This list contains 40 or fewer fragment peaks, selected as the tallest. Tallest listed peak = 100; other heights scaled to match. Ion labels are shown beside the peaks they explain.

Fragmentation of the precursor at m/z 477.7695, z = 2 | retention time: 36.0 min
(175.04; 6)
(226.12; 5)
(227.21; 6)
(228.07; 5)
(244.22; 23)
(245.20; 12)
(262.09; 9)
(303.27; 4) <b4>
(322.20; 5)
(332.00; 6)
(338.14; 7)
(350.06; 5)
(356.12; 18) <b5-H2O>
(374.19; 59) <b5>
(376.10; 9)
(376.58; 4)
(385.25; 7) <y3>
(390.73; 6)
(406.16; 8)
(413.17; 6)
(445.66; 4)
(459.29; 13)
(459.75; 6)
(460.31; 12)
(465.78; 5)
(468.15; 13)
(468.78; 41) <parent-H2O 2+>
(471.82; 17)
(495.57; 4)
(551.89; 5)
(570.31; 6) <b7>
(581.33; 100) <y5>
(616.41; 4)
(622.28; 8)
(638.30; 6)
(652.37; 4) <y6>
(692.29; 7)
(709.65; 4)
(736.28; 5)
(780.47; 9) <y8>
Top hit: SSAGAPVPLR (0.99)
Calculated monoisotopic mass: 953.5294 Da
Precursor mass error: -5.2 ppm
Taxon: Prymnesium parvum
Precursor neutral mass: 953.524 Da
Stretches of unproven order: A3-G4, P6-V7, P8-R10

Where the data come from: Source species: Prymnesium parvum. Experimental condition: strain: 12B1; material: lyophilized cell pellet; extract: tryptic peptides (urea/SDS lysate). For digestion, trypsin was used. Fragment spectra were generated by CID and measured on Orbitrap Fusion. Fragments were measured at unit resolution, so match them within 0.5 m/z.